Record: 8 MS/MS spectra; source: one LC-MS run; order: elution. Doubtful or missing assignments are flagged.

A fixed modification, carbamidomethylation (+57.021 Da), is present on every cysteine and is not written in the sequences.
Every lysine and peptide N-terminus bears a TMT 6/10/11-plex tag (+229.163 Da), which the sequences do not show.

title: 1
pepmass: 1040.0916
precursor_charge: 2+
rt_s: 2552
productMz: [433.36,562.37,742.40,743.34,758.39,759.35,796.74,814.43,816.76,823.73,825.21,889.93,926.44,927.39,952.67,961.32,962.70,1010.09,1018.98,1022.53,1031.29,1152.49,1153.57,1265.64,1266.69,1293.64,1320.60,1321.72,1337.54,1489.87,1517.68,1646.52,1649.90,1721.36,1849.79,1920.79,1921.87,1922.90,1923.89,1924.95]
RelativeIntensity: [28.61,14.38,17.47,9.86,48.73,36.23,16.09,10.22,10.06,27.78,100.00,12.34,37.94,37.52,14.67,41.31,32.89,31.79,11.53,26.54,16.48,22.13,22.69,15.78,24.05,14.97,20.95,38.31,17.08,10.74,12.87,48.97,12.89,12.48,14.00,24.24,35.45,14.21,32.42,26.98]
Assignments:
433.36  y2
562.37  y3
758.39  y5
926.44  y7
1265.64  y10
796.74  y13^2
825.21  y14^2
889.93  y15^2
742.40  b5
1152.49  b9
1320.60  b11
1031.29  precursor-NH3^2
743.34  b5+i
Call: AEGVRAPNQPAPVEGK isolated at M+1
P(correct): 55%
Close rivals: AEGVRAPNQ(deam)PAPVEGK [30%]; AEGVRAPN(deam)QPAPVEGK [15%]

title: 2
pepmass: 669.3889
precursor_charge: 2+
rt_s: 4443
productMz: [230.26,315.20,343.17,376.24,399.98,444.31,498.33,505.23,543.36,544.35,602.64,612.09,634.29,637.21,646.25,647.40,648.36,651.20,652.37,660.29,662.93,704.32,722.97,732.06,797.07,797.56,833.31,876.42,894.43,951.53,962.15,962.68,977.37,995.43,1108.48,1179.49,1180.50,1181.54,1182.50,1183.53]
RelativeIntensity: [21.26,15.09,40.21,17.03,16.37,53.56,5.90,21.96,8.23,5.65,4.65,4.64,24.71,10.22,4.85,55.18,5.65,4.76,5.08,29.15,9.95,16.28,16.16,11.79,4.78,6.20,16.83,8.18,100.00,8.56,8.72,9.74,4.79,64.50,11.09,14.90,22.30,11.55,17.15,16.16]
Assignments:
376.24  y1
505.23  y2
634.29  y3
894.43  y5
995.43  y6
498.33  y6^2
343.17  b1
444.31  b2
704.32  b4
833.31  b5
876.42  y5-H2O
977.37  y6-H2O
315.20  a1
660.29  precursor-H2O^2
Call: ITP(ox)FEEK
P(correct): 65%
Close rivals: another sequence or form [35%]

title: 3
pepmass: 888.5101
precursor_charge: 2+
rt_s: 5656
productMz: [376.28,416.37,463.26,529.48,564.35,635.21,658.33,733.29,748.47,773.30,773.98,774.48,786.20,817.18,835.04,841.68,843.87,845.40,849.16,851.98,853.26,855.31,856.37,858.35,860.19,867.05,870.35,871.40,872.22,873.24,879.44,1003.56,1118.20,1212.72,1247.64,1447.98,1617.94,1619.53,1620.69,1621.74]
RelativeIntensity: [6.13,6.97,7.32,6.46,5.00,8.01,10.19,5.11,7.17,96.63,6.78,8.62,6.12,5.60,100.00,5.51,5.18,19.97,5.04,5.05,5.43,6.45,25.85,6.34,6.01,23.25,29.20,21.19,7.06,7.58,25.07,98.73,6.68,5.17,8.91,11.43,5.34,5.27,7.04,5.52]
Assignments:
376.28  y1
463.26  y2
564.35  y3
635.21  y4
748.47  y5
1003.56  y8
1247.64  y10
1447.98  y12
416.37  b2
529.48  b3
658.33  b4
773.30  b5
870.35  b6
1212.72  b10
853.26  b6-NH3
879.44  precursor-H2O^2
Call: VSLQ(deam)DPSALATSK
P(correct): 99%

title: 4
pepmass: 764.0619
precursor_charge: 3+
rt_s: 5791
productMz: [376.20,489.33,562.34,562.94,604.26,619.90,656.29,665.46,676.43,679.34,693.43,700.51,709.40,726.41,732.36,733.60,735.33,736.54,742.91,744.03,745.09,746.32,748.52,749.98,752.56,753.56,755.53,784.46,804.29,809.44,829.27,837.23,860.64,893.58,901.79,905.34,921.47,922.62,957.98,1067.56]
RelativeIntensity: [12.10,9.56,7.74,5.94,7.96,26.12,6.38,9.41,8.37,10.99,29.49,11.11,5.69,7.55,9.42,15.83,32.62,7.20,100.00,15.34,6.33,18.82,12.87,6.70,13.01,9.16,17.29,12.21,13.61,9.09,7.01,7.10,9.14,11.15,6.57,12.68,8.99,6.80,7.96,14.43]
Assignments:
376.20  y1
489.33  y2
604.26  y3
804.29  y5
905.34  y6
656.29  b4
784.46  b5
921.47  b6
562.34  b7^2
619.90  b8^2
693.43  b9^2
957.98  b14^2
676.43  y9-H2O^2
735.33  b10-H2O^2 or b10-NH3^2
922.62  b6+i
Call: ISPEQHW(ox)DFTAEDLK
P(correct): 70%
Close rivals: another sequence or form [30%]

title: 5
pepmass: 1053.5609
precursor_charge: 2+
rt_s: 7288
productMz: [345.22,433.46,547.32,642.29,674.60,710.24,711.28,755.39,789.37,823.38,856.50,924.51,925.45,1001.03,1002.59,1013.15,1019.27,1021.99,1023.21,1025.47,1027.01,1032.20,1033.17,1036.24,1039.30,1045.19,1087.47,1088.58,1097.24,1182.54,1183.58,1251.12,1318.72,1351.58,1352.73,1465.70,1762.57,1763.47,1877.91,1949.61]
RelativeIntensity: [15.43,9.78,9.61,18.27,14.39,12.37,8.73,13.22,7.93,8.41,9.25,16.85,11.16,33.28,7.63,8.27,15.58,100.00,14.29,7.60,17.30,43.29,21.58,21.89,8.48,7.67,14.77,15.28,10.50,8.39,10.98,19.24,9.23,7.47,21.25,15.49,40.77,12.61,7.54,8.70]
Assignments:
433.46  y2
547.32  y3
710.24  y4
823.38  y5
924.51  y6
1087.47  y7
1351.58  y9
345.22  b1
642.29  b4
755.39  b5
856.50  b6
1019.27  b7
1182.54  b8
1002.59  b7-NH3
925.45  y6+i
Call: DPAELTYYTLYNGK
P(correct): 99%

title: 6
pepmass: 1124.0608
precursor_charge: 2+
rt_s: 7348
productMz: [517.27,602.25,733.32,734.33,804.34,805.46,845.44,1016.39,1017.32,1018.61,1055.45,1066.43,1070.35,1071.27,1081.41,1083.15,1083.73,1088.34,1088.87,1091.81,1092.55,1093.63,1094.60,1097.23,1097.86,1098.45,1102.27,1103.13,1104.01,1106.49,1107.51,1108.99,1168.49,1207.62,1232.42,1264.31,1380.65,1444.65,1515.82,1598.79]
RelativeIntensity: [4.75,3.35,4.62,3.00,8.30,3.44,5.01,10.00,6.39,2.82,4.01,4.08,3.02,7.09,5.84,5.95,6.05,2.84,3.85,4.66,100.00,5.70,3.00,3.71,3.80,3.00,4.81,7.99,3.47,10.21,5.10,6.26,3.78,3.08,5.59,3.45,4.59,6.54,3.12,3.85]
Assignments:
517.27  y5
602.25  b4
733.32  b5
804.34  b6
1016.39  b8
1598.79  b13-NH3
805.46  b6+i
1017.32  b8+i
Call: N(deam)GTVMAPDLPEM(ox)LDLAGTR
P(correct): 55%
Close rivals: another sequence or form [45%]

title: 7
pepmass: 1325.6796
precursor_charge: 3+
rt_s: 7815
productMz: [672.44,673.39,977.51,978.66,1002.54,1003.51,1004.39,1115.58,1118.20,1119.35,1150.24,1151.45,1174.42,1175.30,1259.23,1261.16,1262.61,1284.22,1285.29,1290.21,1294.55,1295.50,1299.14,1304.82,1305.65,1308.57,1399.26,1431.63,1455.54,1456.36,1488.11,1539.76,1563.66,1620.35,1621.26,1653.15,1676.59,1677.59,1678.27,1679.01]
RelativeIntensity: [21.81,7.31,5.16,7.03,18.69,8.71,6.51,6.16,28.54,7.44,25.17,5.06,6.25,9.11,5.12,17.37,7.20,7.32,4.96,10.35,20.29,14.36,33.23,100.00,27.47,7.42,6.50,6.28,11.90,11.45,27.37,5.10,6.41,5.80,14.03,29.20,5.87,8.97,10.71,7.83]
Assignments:
977.51  y6
672.44  b4
1002.54  b7
1290.21  b21^2
673.39  b4+i
1003.51  b7+i
Call: TIIDNTDLGYEVLPINTQYEGM(ox)RDCINTIK isolated at M+1
P(correct): 45%
Close rivals: another sequence or form [55%]

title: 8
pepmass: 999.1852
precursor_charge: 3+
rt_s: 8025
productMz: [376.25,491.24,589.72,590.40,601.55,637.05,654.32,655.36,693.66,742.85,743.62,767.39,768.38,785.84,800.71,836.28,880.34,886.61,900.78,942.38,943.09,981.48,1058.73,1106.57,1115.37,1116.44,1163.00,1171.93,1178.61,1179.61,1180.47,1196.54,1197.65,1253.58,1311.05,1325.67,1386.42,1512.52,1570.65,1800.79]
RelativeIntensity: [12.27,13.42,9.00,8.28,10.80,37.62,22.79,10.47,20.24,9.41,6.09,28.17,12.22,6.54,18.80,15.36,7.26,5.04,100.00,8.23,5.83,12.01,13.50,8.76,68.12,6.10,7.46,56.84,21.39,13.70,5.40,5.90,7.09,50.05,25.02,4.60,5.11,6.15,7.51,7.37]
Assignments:
376.25  y1
491.24  y2
654.32  y3
767.39  y4
880.34  y5
1196.54  y7
1325.67  y8
601.55  b8^2
637.05  b9^2
693.66  b10^2
742.85  b11^2
800.71  b12^2
836.28  b13^2
900.78  b14^2
1058.73  b16^2
1115.37  b17^2
1171.93  b18^2
1253.58  b19^2
1311.05  b20^2
1178.61  y7-H2O
655.36  y3+i
768.38  y4+i
1179.61  y7-H2O+i
Call: VHTVEDYQAIVDAEW(ox)NILYDK
P(correct): 75%
Close rivals: another sequence or form [25%]

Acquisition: The biological material was derived from Mus musculus. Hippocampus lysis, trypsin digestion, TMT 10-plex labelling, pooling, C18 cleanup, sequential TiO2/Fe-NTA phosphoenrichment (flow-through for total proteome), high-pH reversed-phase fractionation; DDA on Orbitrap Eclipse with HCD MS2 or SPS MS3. Recorded for this sample: strain: C57BL/6J background; material: hippocampus; time: postnatal day 20; extract: total proteome (phospho-enrichment flow-through), high-pH reversed-phase fraction; tmt mix: 5 control and 5 Ndr1/2 double knockout hippocampi; fraction: high-pH fraction 4. The proteins underwent trypsin digestion. Peptides were fragmented with CID and the spectra were recorded on Orbitrap Eclipse. Fragment tolerance: 0.5 m/z.